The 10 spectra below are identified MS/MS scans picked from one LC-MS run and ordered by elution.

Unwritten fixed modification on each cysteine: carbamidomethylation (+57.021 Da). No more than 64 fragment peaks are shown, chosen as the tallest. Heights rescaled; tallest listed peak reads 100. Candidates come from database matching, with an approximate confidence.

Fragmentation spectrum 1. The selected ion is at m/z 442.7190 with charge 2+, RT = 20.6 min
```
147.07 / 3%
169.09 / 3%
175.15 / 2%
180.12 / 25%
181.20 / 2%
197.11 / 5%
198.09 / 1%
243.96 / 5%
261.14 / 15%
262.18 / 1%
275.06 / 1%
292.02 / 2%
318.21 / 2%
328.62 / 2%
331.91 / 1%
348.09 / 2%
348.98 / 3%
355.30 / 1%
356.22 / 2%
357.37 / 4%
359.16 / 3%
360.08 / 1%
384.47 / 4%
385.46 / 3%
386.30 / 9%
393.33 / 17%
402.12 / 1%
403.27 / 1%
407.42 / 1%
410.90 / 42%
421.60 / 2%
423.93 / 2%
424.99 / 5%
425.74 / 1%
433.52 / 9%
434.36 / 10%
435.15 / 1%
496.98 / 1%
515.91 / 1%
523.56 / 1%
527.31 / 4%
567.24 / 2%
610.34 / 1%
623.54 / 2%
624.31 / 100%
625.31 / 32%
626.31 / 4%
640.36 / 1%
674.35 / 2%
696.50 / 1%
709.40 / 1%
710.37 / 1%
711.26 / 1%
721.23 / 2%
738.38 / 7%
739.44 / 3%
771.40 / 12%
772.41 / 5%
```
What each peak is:
mz,ion
624.31,y(5)
625.31,y(5) isotope
261.14,b(2)
771.40,y(6)
433.52,parent-H2O++
386.30,y(6)++
738.38,b(6)
772.41,y(6) isotope
147.07,y(1)
739.44,b(6) isotope
Call: LM[Oxidation]GEYQK
Conf.: almost certain, 98%
Precursor mass error: +14.1 ppm
Explained intensity: 51%
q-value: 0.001

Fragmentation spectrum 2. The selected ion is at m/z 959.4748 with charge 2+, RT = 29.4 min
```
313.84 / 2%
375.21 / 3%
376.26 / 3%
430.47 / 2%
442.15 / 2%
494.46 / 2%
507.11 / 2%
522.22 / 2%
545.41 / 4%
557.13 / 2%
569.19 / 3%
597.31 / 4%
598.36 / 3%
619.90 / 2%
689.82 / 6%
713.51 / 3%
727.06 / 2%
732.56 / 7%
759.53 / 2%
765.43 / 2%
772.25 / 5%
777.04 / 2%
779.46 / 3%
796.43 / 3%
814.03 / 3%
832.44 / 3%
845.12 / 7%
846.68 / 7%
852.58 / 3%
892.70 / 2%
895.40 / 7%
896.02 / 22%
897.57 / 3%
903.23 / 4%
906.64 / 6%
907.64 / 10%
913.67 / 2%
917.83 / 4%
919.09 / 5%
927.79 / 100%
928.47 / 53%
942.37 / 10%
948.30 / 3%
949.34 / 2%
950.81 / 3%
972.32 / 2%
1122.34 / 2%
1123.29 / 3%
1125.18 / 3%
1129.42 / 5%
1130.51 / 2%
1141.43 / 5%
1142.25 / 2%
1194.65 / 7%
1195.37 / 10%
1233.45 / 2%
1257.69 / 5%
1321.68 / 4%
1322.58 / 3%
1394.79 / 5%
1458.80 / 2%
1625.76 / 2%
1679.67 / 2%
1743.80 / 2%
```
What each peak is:
mz,ion
895.40,y(16)++
906.64,y(8)
1141.43,b(11)
1321.68,y(12)
597.31,b(6)
375.21,y(3)
1322.58,y(12) isotope
796.43,b(8)
779.46,b(8)-NH3
1458.80,y(13)
1743.80,b(17)
1142.25,b(11) isotope
Call: GAM[Oxidation]LAHKASEEGVM[Oxidation]VAER
Conf.: highly likely, 90%
Precursor mass error: +13.9 ppm
Explained intensity: 11%
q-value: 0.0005

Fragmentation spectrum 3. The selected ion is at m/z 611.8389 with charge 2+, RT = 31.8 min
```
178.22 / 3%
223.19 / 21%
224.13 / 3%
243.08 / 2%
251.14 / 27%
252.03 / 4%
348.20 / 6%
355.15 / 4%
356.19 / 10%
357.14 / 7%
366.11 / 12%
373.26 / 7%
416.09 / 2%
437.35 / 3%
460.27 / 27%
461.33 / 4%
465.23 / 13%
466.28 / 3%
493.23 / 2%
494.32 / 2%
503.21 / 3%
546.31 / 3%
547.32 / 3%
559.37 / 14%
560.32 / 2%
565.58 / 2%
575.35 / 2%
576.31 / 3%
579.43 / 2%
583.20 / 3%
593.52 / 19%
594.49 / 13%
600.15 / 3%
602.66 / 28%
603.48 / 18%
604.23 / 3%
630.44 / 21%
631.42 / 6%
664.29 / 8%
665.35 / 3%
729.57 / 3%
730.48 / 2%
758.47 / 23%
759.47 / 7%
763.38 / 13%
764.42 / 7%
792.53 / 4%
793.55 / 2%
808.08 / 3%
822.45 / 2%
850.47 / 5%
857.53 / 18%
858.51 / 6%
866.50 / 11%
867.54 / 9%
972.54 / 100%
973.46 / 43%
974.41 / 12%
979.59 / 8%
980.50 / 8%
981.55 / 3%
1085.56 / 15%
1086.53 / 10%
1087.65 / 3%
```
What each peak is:
mz,ion
972.54,y(9)
973.46,y(9) isotope
602.66,parent-H2O++
460.27,y(4)
251.14,b(2)
758.47,y(7)
223.19,a(2)
630.44,y(6)
857.53,y(8)
1085.56,y(10)
559.37,y(5)
763.38,b(7)
465.23,b(4)
366.11,b(3)
1086.53,y(10) isotope
356.19,y(3)-NH3
664.29,b(6)
759.47,y(7) isotope
373.26,y(3)
764.42,b(7) isotope
631.42,y(6) isotope
348.20,b(3)-H2O
858.51,y(8) isotope
850.47,b(8)
355.15,y(3)-H2O
461.33,y(4) isotope
466.28,b(4) isotope
576.31,b(5)-NH3
665.35,b(6) isotope
437.35,a(4)
575.35,b(5)-H2O
822.45,a(8)
560.32,y(5) isotope
Call: HIDVQAVSPTR
Conf.: almost certain, 99%
Precursor mass error: +13.6 ppm
Explained intensity: 74%
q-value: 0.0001

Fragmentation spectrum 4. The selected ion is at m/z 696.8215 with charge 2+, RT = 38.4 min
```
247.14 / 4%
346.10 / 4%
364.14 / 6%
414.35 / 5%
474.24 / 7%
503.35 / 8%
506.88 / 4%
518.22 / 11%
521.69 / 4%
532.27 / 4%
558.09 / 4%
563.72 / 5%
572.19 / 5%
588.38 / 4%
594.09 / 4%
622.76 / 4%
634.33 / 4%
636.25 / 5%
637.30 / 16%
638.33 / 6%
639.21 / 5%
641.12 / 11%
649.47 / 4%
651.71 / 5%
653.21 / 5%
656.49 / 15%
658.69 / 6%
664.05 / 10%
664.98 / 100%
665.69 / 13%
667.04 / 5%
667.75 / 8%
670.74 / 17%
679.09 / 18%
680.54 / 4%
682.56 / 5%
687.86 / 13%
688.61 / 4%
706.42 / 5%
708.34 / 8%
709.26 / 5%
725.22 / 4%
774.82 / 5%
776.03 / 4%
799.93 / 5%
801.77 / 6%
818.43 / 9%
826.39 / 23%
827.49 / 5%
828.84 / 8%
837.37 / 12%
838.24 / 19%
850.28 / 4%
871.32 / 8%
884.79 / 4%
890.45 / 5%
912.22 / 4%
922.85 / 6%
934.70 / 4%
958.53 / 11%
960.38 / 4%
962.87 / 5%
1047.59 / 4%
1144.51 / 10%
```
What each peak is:
mz,ion
637.30,y(6)
687.86,parent-H2O++
958.53,y(9)
1144.51,y(11)
871.32,y(8)
708.34,y(7)
474.24,y(5)
638.33,y(6) isotope
364.14,b(3)
1047.59,b(9)
Call: FTDASYAYQGGGR
Conf.: highly likely, 90%
Precursor mass error: +12.8 ppm
Explained intensity: 16%
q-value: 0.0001

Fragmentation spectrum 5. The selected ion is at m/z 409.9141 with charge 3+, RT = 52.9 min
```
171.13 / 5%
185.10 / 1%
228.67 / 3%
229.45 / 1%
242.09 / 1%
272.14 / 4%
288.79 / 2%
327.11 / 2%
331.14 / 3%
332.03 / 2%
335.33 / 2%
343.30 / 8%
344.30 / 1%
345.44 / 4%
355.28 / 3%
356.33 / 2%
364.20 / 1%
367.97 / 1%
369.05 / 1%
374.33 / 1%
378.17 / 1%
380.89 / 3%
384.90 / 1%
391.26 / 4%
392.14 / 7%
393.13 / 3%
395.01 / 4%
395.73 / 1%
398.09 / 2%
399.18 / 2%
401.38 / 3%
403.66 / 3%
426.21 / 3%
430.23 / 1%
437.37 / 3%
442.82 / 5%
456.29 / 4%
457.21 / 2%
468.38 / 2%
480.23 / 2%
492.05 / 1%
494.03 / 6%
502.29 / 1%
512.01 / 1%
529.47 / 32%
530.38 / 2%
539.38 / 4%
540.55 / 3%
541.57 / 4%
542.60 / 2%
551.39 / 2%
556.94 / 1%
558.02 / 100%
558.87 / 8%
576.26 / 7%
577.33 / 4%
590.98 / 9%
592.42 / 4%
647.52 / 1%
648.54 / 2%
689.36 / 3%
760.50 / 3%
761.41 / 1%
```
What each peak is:
mz,ion
558.02,y(10)++
529.47,y(9)++
576.26,y(4)
494.03,y(8)++
171.13,b(2)
539.38,b(6)
541.57,b(10)++
345.44,y(5)++
437.37,y(7)++
760.50,y(6)
380.89,y(6)++
355.28,b(4)
689.36,y(5)
468.38,b(5)
761.41,y(6) isotope
Call: LGALIALYEHK
Conf.: almost certain, 99%
Precursor mass error: +14.8 ppm
Explained intensity: 59%
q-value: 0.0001

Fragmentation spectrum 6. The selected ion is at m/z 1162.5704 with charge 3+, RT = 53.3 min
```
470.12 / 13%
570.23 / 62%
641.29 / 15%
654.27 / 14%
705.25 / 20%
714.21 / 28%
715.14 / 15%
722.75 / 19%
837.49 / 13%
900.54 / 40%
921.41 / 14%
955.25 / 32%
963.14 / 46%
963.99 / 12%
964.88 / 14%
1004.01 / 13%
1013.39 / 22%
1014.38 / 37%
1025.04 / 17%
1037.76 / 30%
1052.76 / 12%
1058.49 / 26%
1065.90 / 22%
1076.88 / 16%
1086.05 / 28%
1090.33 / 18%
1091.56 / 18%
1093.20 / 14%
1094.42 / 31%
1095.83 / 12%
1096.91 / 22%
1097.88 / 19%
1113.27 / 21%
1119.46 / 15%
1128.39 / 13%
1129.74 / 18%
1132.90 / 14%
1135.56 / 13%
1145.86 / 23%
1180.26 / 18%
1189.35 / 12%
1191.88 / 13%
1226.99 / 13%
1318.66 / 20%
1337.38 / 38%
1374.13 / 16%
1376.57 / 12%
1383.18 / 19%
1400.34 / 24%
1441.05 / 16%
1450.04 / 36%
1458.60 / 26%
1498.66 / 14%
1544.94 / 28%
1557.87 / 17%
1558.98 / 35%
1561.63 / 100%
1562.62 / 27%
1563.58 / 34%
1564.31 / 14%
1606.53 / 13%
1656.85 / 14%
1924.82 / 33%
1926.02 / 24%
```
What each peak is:
mz,ion
1561.63,b(14)
570.23,y(5)
963.14,y(19)++
900.54,y(9)
1337.38,b(25)++
1450.04,b(28)-H2O++ or b(28)-NH3++
1924.82,y(19)
1562.62,b(14) isotope
1458.60,b(28)++
1926.02,y(19) isotope
1013.39,y(10)
1065.90,b(20)++
1318.66,y(26)++ or b(11)
1557.87,y(15)
641.29,y(6)
1093.20,b(9)
964.88,b(18)++
1128.39,y(11)
Call: M[Oxidation]QTDTTRENPQGSVPQAADSNLDLSATAPGQLR
Conf.: highly likely, 90%
Precursor mass error: +11.6 ppm
Explained intensity: 39%
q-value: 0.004

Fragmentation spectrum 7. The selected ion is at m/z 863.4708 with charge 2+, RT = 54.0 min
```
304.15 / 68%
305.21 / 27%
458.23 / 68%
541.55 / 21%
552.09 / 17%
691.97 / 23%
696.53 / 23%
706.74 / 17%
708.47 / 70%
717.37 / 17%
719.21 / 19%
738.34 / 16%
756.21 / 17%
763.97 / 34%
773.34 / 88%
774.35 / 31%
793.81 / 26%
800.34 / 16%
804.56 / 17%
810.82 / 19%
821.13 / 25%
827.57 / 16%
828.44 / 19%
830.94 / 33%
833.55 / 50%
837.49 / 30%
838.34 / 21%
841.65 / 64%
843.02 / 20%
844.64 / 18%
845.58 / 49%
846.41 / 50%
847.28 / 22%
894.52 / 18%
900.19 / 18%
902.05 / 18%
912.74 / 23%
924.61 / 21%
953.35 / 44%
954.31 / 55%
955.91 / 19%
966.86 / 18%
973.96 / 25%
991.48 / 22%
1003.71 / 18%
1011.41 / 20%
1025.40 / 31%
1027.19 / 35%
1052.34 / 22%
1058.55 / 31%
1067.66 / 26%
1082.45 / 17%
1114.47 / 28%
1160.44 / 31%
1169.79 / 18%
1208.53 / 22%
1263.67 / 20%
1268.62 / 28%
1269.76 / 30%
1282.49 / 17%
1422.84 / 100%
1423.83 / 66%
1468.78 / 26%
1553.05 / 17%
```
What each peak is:
mz,ion
1422.84,b(14)
773.34,y(7)
708.47,b(7)-NH3
304.15,y(2)
458.23,b(4)
1423.83,b(14) isotope
953.35,b(9)
1058.55,y(10)
774.35,y(7) isotope
1268.62,y(12)
1468.78,y(14)
Call: TRAEPLGIDVVVGDER
Conf.: highly likely, 90%
Precursor mass error: +12.4 ppm
Explained intensity: 32%
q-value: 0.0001

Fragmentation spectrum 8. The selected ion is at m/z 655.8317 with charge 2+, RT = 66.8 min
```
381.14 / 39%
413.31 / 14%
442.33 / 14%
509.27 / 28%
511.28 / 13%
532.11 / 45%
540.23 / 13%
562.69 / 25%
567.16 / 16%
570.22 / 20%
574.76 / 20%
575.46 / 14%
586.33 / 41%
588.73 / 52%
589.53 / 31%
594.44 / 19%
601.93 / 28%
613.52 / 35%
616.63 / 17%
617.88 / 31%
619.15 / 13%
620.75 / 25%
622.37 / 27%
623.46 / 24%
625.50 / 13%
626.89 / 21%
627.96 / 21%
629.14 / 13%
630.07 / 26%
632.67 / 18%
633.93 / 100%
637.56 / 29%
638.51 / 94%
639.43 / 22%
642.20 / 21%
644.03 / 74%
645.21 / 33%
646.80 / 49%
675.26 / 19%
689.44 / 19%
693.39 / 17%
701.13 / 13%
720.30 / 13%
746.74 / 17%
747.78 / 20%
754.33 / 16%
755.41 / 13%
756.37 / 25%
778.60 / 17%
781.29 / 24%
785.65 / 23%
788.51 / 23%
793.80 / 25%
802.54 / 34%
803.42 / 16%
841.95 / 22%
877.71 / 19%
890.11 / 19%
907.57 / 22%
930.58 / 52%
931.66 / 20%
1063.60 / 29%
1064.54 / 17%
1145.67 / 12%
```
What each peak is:
mz,ion
930.58,b(8)
646.80,parent-H2O++
381.14,y(3)
802.54,b(7)
509.27,y(4)
622.37,y(5)
931.66,b(8) isotope
689.44,b(6)
803.42,b(7) isotope
1145.67,b(10)
Call: IGLQNYLQSQM[Oxidation]
Conf.: highly likely, 90%
Precursor mass error: +11.6 ppm
Explained intensity: 18%
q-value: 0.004

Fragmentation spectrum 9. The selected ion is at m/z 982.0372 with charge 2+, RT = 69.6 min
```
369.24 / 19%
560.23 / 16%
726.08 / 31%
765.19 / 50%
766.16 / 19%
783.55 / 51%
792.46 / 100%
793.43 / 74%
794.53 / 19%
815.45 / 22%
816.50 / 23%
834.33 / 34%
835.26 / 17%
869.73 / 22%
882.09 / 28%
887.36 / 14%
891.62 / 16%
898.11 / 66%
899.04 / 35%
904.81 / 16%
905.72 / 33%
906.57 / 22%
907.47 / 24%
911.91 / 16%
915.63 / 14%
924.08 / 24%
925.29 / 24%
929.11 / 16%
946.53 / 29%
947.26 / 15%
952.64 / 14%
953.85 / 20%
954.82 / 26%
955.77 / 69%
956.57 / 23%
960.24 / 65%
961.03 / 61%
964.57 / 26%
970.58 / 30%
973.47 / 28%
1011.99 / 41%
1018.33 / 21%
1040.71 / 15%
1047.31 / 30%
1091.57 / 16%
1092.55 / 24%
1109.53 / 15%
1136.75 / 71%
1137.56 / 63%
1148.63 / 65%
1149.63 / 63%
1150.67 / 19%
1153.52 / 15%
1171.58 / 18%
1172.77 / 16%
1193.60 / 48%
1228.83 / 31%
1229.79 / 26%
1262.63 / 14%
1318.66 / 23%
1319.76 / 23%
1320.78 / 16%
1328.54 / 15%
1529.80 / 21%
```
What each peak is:
mz,ion
792.46,y(8)
1148.63,y(12)
765.19,y(16)++
905.72,y(9)
946.53,y(19)++
882.09,y(18)++
1318.66,y(14)
1319.76,y(14) isotope
906.57,y(9) isotope
815.45,b(8)
369.24,y(3)
1171.58,b(12)
1172.77,b(12) isotope
1091.57,y(11)
1153.52,b(12)-H2O
Call: AEFSPLGLGDALPIAAAHGR
Conf.: highly likely, 90%
Precursor mass error: +14.0 ppm
Explained intensity: 24%
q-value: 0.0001

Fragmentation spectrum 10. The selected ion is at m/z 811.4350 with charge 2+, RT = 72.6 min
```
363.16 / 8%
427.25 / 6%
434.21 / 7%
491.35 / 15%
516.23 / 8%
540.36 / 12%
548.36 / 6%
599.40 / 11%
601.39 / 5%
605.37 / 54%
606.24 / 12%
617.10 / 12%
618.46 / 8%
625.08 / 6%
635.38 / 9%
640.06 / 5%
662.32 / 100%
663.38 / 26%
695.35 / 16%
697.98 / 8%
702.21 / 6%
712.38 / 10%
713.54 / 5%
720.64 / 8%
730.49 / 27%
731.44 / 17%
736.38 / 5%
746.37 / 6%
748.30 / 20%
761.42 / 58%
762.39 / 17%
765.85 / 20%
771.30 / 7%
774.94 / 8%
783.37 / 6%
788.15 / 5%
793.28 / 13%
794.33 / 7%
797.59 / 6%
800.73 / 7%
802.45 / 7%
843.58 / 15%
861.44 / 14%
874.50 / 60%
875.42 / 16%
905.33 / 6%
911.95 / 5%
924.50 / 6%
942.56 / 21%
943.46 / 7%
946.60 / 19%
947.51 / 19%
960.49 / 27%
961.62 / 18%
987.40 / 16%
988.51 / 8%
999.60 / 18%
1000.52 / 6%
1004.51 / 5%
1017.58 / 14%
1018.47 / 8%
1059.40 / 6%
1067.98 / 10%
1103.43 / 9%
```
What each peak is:
mz,ion
662.32,y(8)
874.50,y(10)
761.42,y(9)
605.37,y(7)
730.49,b(7)-H2O
960.49,b(9)
663.38,y(8) isotope
942.56,b(9)-H2O
748.30,b(7)
999.60,b(10)-H2O
961.62,b(9) isotope
762.39,y(9) isotope
875.42,y(10) isotope
987.40,y(11)
491.35,y(5)
843.58,b(8)-H2O
1017.58,b(10)
861.44,b(8)
606.24,y(7) isotope
635.38,b(6)
1018.47,b(10) isotope
363.16,y(3)
988.51,y(11) isotope
802.45,parent-H2O++
943.46,b(9)-H2O isotope
434.21,y(4)
1000.52,b(10)-H2O isotope
548.36,y(6)
Call: TLSFDAIIVGGGGAGMR
Conf.: almost certain, 99%
Precursor mass error: +16.1 ppm
Explained intensity: 66%
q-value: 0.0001

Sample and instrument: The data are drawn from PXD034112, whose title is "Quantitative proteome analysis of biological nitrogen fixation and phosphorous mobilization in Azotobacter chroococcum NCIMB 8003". Label-free quantitative proteomics of the free-living diazotroph Azotobacter chroococcum grown under nitrogen-fixing (diazotrophic) and/or phosphorus-mobilizing conditions. Cells were sampled at matched growth and consumption rates to compare proteome changes between conditions. The dataset was later reanalysed to test how statistical methods affect functional enrichment. Experimental condition: organism: Azotobacter chroococcum; strain: NCIMB 8003; material: cells. The peptides come from proteins digested with trypsin. The fragmentation method was CID, and the measurements were made on Orbitrap Fusion. Expect fragment mass errors of up to 0.5 m/z.